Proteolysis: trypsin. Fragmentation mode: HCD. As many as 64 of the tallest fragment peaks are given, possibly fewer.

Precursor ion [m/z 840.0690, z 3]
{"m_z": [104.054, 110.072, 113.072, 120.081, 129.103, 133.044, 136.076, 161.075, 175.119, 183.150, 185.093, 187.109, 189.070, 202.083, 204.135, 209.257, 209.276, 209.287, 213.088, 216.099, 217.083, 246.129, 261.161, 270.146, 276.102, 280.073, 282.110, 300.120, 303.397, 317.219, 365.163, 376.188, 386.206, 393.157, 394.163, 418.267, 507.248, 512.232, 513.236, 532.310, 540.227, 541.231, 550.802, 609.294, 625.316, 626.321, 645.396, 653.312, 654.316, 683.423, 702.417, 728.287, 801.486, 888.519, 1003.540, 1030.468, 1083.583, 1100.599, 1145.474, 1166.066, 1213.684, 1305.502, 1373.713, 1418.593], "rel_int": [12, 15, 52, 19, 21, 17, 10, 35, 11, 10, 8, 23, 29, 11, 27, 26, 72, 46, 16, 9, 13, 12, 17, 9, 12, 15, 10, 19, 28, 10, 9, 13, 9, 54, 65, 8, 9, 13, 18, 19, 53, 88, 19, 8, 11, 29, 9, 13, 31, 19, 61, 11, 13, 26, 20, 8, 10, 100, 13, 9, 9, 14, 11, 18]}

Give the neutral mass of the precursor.
2517.185 Da, from (m/z − 1.00728) × 3.

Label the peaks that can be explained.
y2 204.135, y3 317.219, y4 418.267, y5 532.310, y6 645.396, y7 702.417, y8 801.486, y9 888.519, y10 1003.540, y11 1100.599, y11(2+) 550.802, y12 1213.684, y13 1373.713, b2 189.070, b3 276.102, b11 1145.474, b12 1305.502, b13 1418.593, y1-18 129.103, y2-17 187.109, a2 161.075, int(PDS-18) 282.110, int(PDS) 300.120, int(GLNT) 386.206, int(C[Carbamidomethyl]HTI) 512.232, imm. M 104.054, imm. H 110.072, imm. C(cam) 133.044

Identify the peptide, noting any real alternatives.
GMSETAGC[Carbamidomethyl]HTIC[Carbamidomethyl]LPDSVGLNTIGK, 99%

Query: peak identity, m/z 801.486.
m/z 801.486: y8, the last 8 residues (VGLNTIGK), charge 1+.